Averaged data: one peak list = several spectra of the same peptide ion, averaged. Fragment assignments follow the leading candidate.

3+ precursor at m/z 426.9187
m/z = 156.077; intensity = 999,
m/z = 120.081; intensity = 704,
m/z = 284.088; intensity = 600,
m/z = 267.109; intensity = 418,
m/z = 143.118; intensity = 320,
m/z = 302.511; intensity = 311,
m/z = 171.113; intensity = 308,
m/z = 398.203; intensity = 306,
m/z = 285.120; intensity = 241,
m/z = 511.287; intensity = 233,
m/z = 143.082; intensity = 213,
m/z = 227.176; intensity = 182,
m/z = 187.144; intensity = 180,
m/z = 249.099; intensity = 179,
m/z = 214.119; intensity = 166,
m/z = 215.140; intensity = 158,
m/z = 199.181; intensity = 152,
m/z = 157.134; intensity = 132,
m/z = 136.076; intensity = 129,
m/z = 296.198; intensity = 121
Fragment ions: {"143.082": "internal-AA", "143.118": "a2", "156.077": "y1", "171.113": "b2", "187.144": "internal-TL-CO", "199.181": "internal-LL-CO", "214.119": "internal-AAA", "215.140": "internal-TL", "227.176": "internal-LL", "267.109": "y2-H2O", "285.120": "y2", "398.203": "y3", "511.287": "y4"}
Sequence: VAAALGATLLLEH, 90%
Calculated monoisotopic mass: 1277.7343 Da
Share of listed intensity explained: 64%
Backbone bonds with an ion: 5 of 12
From protein: 5'-methylthioadenosine/S-adenosylhomocysteine nucleosidase (mtnN, P0AF12)
Residues: 53-65
Taxon: Escherichia coli
Residues whose order the peaks leave open: V1-A2, A3-L9

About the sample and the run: The sample originates from Escherichia coli. Fragmented by HCD.